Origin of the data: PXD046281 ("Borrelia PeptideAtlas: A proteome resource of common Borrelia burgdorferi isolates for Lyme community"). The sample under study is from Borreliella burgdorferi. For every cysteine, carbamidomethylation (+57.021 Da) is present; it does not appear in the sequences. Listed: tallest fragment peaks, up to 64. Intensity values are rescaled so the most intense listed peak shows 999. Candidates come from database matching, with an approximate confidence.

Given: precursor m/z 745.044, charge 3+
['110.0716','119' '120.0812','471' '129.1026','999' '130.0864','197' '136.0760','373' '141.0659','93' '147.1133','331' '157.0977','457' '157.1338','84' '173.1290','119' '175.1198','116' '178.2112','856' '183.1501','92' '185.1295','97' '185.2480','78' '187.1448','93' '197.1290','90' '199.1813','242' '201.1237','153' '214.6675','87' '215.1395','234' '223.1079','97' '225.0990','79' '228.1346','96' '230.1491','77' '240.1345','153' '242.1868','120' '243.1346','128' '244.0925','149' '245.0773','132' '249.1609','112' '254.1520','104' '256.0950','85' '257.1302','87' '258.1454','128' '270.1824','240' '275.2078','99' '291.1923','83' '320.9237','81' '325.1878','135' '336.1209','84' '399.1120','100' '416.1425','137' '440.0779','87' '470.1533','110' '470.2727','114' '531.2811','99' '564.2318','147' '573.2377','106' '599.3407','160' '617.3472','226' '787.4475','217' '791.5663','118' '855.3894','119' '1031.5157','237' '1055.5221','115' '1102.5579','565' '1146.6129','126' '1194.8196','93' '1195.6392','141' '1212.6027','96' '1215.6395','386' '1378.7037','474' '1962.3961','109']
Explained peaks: nothing assigned
Sequence: none found